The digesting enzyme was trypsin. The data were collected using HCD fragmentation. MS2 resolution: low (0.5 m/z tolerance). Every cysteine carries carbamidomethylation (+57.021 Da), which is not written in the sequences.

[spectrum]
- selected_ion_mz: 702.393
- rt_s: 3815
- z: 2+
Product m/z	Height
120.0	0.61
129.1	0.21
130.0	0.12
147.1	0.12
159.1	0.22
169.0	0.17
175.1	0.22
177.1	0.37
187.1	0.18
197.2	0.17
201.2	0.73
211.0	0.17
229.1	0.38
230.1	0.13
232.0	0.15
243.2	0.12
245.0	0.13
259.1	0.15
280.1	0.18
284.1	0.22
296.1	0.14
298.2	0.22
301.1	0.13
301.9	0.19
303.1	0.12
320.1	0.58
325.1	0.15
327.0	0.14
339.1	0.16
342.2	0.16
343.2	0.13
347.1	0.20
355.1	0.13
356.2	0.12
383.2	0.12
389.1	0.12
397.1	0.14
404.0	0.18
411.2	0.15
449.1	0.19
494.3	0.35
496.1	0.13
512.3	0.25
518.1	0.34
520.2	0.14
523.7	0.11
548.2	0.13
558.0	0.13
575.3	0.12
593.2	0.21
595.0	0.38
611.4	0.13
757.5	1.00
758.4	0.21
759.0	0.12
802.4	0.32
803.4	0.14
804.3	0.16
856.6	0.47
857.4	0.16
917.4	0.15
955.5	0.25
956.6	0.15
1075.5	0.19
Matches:
1. FGDEVVPVTITVK (99%)
Mods: none | Elemental formula: C65H106N14O20 | Backbone bonds with an ion: 6 of 12
Fragment annotation: 129.1 is y(1)-H2O; 147.1 is y(1); 177.1 is a(2); 187.1 is b(2)-H2O; 229.1 is y(2)-NH3; 301.9 is b(3)-H2O; 320.1 is b(3); 347.1 is y(3); 449.1 is b(4); 520.2 is a(5); 548.2 is b(5); 757.5 is y(7); 758.4 is y(7) M+1; 856.6 is y(8); 857.4 is y(8) M+1; 955.5 is y(9); 956.6 is y(9) M+1